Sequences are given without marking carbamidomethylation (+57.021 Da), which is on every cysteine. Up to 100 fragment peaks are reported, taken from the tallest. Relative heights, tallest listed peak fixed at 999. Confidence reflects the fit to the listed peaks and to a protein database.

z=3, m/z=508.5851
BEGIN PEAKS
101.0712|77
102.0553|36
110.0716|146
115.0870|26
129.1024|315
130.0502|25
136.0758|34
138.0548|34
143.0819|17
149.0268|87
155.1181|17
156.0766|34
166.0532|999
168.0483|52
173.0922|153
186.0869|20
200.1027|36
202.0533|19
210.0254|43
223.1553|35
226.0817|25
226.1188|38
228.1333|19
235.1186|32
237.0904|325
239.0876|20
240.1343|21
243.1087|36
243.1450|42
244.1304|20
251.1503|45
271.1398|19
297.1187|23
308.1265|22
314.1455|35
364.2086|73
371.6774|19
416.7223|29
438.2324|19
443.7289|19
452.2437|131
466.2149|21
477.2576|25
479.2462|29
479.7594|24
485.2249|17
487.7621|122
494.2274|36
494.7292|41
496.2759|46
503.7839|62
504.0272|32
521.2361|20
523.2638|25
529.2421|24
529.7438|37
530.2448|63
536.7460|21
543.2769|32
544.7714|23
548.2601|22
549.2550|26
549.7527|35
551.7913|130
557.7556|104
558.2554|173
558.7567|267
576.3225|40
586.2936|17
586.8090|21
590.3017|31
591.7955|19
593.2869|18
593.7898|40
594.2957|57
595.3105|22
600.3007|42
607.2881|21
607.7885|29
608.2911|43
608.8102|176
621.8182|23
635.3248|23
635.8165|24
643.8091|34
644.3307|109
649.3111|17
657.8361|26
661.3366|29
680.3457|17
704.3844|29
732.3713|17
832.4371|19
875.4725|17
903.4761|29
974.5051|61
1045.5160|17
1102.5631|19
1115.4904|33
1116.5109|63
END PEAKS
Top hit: KNPHVQQAAQNAAM(ox)
Estimated probability: 99%
Competing matches: n/a
PTMs: oxidation on M14
Elemental formula: C62H102N22O21S
Mass error: +1.6 ppm
Matched intensity: 55%
Cleavages seen: 11 of 13
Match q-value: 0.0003
Protein's organism: Homo sapiens
Specificity: one end was not made by the enzyme
Order not fixed by the main ion series: K1-N2, P3-H4
Explained peaks: y1 +M(ox) (166.0532), y2 +A (237.0904), y3 +A (308.1265), b2 +KN (243.1450), b4 +PH (477.2576), b5 +V (576.3225), b6 +Q (704.3844), b7 +Q (832.4371), b7^2 (416.7223), b8 +A (903.4761), b8^2 (452.2437), b9 +A (974.5051), b9^2 (487.7621), b10 +Q (1102.5631), b10^2 (551.7913), b11^2 +N (608.8102), b12^2 +A (644.3307), y1-CH4SO (102.0553), y2-CH4SO (173.0922), y3-CH4SO (244.1304), b2-NH3 (226.1188), b8-NH3^2 (443.7289), b9-NH3^2 (479.2462), b10-NH3^2 (543.2769), b11-NH3^2 (600.3007), b12-H2O^2 (635.3248), b12-NH3^2 (635.8165), internal AA-CO (115.0870), internal AA (143.0819), internal NA (186.0869), internal QA (200.1027), internal VQ (228.1333), internal PH (235.1186), internal QN (243.1087), internal QAA (271.1398), internal AQN (314.1455), internal PHVQQ (590.3017), internal PHVQQA (661.3366), imm(Q) (101.0712), imm(H) (110.0716)

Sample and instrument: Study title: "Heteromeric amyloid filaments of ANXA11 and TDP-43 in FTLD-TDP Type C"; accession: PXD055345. Sample from Homo sapiens. Conditions of this sample: material: prefrontal cortex, sarkosyl-insoluble filament extract; clinical group: FTLD-TDP type C; extract: sarkosyl-insoluble, chymotrypsin digest; fraction: 2. Proteolysis: chymotrypsin. Spectra from Q Exactive Plus, fragmentation method HCD.